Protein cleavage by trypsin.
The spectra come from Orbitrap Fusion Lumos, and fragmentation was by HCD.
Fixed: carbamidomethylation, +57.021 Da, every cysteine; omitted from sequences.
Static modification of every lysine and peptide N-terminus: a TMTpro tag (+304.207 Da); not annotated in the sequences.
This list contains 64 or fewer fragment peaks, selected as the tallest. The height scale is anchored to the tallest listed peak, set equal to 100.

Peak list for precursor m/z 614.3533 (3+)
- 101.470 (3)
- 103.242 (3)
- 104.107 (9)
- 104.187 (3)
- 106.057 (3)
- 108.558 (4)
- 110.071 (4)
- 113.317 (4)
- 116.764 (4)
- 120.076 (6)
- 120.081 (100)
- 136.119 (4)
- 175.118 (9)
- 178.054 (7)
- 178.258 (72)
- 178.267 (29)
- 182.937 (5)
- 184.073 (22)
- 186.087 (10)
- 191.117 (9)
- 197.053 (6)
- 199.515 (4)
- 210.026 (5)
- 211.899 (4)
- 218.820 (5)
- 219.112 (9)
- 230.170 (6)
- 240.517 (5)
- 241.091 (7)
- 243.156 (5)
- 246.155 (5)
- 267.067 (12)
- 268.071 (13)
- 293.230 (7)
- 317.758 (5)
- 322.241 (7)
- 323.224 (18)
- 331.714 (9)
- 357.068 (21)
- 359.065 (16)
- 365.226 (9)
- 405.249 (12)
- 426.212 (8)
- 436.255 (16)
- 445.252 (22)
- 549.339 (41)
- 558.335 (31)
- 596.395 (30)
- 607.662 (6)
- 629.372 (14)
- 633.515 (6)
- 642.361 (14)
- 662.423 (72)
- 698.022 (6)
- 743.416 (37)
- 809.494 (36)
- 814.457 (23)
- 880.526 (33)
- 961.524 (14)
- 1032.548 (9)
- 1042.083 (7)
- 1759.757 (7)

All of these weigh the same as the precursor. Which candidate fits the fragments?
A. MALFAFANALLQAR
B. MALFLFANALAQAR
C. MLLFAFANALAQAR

C: MLLFAFANALAQAR.

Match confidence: 0.99
Peak labels: {"imm. F": 120.081, "b3+": 662.423, "b2+": 549.339, "y7+": 743.416, "b4+": 809.494, "b5+": 880.526, "y5+": 558.335, "y8+": 814.457, "y4+": 445.252, "b1+": 436.255, "y6+": 629.372, "y9+": 961.524, "AN internal": 186.087, "y10+": 1032.548, "FA internal": 219.112, "y1+": 175.118, "FA-CO internal": 191.117, "y2+": 246.155}